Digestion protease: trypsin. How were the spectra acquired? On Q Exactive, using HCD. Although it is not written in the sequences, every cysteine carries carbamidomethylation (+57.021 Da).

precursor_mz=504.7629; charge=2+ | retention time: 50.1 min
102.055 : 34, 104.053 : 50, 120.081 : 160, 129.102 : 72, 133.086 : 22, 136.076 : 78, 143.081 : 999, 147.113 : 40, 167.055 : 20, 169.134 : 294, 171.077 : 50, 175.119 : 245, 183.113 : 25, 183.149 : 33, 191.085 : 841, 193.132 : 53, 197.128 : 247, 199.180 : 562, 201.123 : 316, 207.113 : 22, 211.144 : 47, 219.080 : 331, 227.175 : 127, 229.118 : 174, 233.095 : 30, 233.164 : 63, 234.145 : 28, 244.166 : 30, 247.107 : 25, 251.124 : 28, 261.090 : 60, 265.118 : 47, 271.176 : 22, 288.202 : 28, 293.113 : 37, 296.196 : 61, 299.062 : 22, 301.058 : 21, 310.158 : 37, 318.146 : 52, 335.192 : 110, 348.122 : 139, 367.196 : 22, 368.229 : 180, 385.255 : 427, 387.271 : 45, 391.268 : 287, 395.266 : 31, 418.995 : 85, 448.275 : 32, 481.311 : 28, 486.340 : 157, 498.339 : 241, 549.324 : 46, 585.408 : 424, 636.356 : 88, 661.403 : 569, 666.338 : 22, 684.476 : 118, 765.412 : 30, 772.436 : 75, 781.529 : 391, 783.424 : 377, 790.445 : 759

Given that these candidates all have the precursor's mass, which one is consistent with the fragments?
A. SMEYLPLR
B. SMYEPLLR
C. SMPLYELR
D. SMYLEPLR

Best fit: A
The counts of b and y ions that match are 8 for A, 5 for B, 4 for C and 5 for D.

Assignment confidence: firm
Identified fragments: 175.12 is y1, 288.20 is y2, 385.26 is y3, 498.34 is y4, 661.40 is y5, 790.45 is y6, 219.08 is b2, 348.12 is b3, 271.18 is y2-NH3, 368.23 is y3-NH3, 481.31 is y4-NH3, 772.44 is y6-H2O, 191.09 is a2, 102.06 is Imm-E, 104.05 is Imm-M, 136.08 is Imm-Y